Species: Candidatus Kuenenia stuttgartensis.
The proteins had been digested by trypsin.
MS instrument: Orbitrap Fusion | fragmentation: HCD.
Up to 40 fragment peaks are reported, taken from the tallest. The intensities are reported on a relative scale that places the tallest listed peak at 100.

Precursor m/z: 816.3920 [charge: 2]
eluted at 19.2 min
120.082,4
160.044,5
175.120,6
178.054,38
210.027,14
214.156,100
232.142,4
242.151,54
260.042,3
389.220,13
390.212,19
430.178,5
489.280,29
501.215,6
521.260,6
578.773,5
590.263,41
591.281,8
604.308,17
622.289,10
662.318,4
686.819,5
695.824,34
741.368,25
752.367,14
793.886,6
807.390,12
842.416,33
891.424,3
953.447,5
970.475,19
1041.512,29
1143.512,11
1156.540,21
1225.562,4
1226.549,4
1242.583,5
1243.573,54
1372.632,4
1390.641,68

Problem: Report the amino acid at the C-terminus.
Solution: R = arginine.

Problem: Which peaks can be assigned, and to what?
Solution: 175.120 [y1]; 232.142 [y2]; 390.212 [y4]; 489.280 [y5]; 604.308 [y6]; 741.368 [y7]; 842.416 [y8]; 970.475 [y9]; 1041.512 [y10]; 521.260 [y10²⁺]; 1156.540 [y11]; 578.773 [y11²⁺]; 1243.573 [y12]; 622.289 [y12²⁺]; 1390.641 [y13]; 695.824 [y13²⁺]; 752.367 [y14²⁺]; 242.151 [b2]; 389.220 [b3]; 591.281 [b5]; 662.318 [b6]; 891.424 [b8]; 1143.512 [b10]; 1242.583 [b11]; 953.447 [y9-NH3]; 1226.549 [y12-NH3]; 1372.632 [y13-H2O]; 686.819 [y13-H2O²⁺]; 1225.562 [b11-NH3]; 214.156 [a2]; 807.390 [parent-H2O²⁺]; 120.082 [imm. F]

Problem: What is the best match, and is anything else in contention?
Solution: (+57.02)-ALFSDAQTHDVGTGR
Confidence: 85%

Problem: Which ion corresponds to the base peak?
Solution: The identity of the m/z 214.156 peak is a2: the first 2 residues (AL), charge 1+, minus CO.